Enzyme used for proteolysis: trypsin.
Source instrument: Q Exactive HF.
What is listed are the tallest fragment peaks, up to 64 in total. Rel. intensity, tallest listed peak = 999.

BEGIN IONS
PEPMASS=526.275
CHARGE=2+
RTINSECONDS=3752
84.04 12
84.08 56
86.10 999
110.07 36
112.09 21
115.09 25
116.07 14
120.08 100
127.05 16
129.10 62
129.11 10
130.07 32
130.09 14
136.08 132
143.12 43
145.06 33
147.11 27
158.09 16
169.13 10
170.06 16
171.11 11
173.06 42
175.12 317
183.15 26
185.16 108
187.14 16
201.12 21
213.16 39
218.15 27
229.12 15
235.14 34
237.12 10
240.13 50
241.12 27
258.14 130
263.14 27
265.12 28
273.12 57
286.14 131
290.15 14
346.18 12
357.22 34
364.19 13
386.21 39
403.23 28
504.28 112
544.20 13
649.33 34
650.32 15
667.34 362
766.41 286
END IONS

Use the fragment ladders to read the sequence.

The 2+ precursor at m/z 526.275 corresponds to a neutral mass of 1050.535 Da.

y ladder from the C-terminus, baseline water + proton = 19.018:
y1 175.12: +156.10 = R
y2 290.15: +115.03 = D
y3 403.23: +113.08 = L/I
y4 504.28: +101.05 = T
y5 667.34: +163.06 = Y
y6 766.41: +99.07 = V
What remains between the final y ion and the whole peptide (MH+)? 285.13 = a gap consistent with E + R, or V + W

b-ion ladder, read starting at the N-terminus, from a single proton (1.007):
b2 173.06: +172.05 = a gap consistent with D + G
b3 286.14: +113.08 = L/I
b? 649.33: +363.19 = an unresolved gap
Last b ion to MH+ minus water: 384.20 = an unresolved gap

Combined: (172.05 Da)LVYTLDR. These steps give only the mass of each gap. Any L could be I.

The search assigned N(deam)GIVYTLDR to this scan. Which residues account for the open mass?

172.05: N(deam)G, 172.048 by calculation
The whole peptide comes to 1050.535 Da, against 1050.535 measured.

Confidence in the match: 98%
Fragment ions: 86.10 -> imm. L/I, 112.09 -> imm. R-NH3, 129.11 -> imm. R, 136.08 -> imm. Y, 143.12 -> internal GI-CO, 145.06 -> a2, 158.09 -> y1-NH3, 171.11 -> internal GI, 173.06 -> b2, 175.12 -> y1, 185.16 -> internal IV-CO, 201.12 -> internal LD-CO, 213.16 -> internal IV, 229.12 -> internal LD, 235.14 -> internal VY-CO, 237.12 -> internal YT-CO, 258.14 -> a3, 263.14 -> internal VY, 265.12 -> internal YT, 273.12 -> y2-NH3, 286.14 -> b3, 290.15 -> y2, 346.18 -> internal VYT-H2O, 364.19 -> internal VYT, 386.21 -> y3-NH3, 403.23 -> y3, 504.28 -> y4, 649.33 -> b6, 650.32 -> y5-NH3, 667.34 -> y5, 766.41 -> y6